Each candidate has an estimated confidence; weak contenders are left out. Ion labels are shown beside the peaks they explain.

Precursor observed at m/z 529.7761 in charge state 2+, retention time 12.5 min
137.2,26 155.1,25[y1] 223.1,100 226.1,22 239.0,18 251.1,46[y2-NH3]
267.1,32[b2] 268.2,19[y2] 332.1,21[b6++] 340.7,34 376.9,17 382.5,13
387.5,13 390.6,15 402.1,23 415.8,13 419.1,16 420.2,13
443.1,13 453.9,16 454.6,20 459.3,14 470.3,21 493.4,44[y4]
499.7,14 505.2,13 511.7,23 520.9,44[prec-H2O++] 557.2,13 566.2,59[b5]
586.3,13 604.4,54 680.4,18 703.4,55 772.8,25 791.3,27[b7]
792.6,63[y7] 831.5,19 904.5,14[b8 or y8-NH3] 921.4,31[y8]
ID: HEANNPQLK(+8), probability 0.99
Elemental formula: C38[13C]6H71N13[15N]2O15 | Calculated monoisotopic mass: 1057.5396 Da | Precursor mass error: -1.8 ppm | Bonds covered: 6 of 8 | Protein's organism: Homo sapiens | Observed mass: 1057.538 Da

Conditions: The sample under study is from Homo sapiens. Sample conditions: strain: HEK293 Flp-In T-REx; material: whole cell lysate; medium: SILAC DMEM high glucose with 10% dialyzed FBS; time: 72 h after siRNA transfection; silac mix: TRABD siRNA versus non-targeting siRNA. The protein sample was treated with trypsin for digestion. How were the spectra acquired? On Orbitrap Ascend, using HCD. Fragment masses are of low resolution, good to about 0.5 m/z.